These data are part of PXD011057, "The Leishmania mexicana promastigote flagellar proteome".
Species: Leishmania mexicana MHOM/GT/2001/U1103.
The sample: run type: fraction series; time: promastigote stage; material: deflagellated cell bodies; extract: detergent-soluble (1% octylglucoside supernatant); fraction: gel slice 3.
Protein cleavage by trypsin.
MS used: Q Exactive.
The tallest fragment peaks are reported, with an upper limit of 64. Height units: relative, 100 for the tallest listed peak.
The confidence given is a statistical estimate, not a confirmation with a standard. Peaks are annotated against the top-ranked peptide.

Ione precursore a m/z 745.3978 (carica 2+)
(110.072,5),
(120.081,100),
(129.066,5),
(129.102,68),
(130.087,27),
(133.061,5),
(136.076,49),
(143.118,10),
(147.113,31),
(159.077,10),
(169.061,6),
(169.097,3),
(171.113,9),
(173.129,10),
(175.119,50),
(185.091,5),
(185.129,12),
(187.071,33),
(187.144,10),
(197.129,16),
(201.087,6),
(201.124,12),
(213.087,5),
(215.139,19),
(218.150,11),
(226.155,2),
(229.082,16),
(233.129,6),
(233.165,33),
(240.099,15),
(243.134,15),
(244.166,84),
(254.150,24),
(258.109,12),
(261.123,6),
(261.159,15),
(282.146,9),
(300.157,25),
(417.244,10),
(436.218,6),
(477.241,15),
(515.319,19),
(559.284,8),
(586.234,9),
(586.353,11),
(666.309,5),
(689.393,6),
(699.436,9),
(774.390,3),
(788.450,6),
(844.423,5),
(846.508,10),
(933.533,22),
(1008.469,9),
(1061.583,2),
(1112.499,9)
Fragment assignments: 147.113 y1 +K, 244.166 y2 +P, 515.319 y5 +TGL, 586.353 y6 +A, 699.436 y7 +L, 846.508 y8 +F, 933.533 y9 +S, 1061.583 y10 +Q, 187.071 b2 +EG, 300.157 b3 +I, 129.102 y1-H2O, 130.087 y1-NH3, 226.155 y2-H2O, 169.061 b2-H2O, 282.146 b3-H2O, 159.077 a2, 143.118 internal GI-CO, 171.113 internal GI, 185.129 internal LA, 215.139 internal IE-CO, 233.165 internal FL-CO, 240.099 internal EQ-H2O, 243.134 internal IE, 258.109 internal EQ, 261.159 internal FL, 120.081 imm. F
Top candidate: EGIEQSFLATGLPK [confident, 99%]
Calculated monoisotopic mass: 1488.7824 Da
Error: -0.9 ppm
Bonds covered: 10 of 13
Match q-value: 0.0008
Species: Leishmania mexicana
Observed mass: 1488.781 Da